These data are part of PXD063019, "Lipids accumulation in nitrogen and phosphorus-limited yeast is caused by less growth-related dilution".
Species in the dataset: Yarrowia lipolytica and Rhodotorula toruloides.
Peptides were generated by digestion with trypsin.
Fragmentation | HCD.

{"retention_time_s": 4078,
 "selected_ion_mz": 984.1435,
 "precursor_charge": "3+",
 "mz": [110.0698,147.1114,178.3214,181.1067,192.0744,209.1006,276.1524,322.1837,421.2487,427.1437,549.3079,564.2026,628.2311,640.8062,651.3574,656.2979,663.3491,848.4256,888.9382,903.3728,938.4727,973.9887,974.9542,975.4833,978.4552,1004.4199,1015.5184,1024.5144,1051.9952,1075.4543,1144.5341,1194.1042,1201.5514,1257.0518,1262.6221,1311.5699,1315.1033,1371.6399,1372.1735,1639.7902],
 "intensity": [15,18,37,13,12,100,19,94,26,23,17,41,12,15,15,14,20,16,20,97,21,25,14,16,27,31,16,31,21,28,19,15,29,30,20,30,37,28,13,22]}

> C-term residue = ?
Lysine [K].

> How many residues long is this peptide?
It has 28 residues.

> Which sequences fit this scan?
1. AHIVQNGGAGGGNFFLVHVATPLEHC(+47.98)EK | probable

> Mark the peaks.
  110.07 Imm-H
  147.11 y1
  181.11 a2
  209.10 b2
  276.15 y2
  322.18 b3
  421.25 b4
  427.14 y3
  549.31 b5
  564.20 y4
  628.23 PLEHC(+47.98) internal
  640.81 b14++
  656.30 y11++
  663.35 b6
  848.43 b9
  888.94 b18++
  903.37 y7
  938.47 b19++
  973.99 b20++
  978.46 parent-NH3+++
  1004.42 y8
  1015.52 b21-H2O++
  1024.51 b21++
  1052.00 y19++
  1075.45 y9
  1144.53 y22++
  1194.10 b24++
  1201.55 y23++
  1257.05 y24-NH3++
  1262.62 b25++
  1311.57 y11
  1315.10 y25++
  1371.64 y26++
  1639.79 b17

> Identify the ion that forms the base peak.
m/z 209.1006 is labelled b2, which refers to the first 2 residues (AH), charge 1+.

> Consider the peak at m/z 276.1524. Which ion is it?
At m/z 276.1524: y2, corresponding to the last 2 residues (EK), charge 1+.